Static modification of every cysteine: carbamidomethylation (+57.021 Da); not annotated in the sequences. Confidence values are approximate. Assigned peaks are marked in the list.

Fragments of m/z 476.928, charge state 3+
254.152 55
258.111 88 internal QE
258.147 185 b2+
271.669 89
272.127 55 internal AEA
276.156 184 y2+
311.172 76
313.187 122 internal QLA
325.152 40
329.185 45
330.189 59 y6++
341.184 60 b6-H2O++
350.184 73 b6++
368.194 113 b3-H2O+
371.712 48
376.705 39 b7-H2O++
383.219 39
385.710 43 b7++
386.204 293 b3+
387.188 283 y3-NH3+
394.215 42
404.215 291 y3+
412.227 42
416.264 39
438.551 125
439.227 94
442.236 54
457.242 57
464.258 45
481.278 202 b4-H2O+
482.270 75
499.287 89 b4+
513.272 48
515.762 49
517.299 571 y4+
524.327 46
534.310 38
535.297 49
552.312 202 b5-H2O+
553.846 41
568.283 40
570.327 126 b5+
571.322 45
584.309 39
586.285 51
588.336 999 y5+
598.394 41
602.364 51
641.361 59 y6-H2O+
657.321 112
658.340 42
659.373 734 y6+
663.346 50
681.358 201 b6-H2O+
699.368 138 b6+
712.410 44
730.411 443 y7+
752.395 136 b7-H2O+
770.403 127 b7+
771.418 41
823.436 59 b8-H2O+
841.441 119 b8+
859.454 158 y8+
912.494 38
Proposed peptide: EKQLAEAAAIQEK [firm]
PTMs: none
Theoretical neutral mass: 1427.7620 Da
Explained intensity: 77%
Bond coverage: 10 of 12
Taxon: Myxococcus xanthus
Measured neutral mass: 1427.762 Da
Order taken from the database: E1-K2, E12-K13

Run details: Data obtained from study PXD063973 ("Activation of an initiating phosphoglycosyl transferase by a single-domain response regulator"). Sample species: Myxococcus xanthus DK 1622. Protease: trypsin. Fragmentation by HCD; spectra measured on Orbitrap Exploris 480.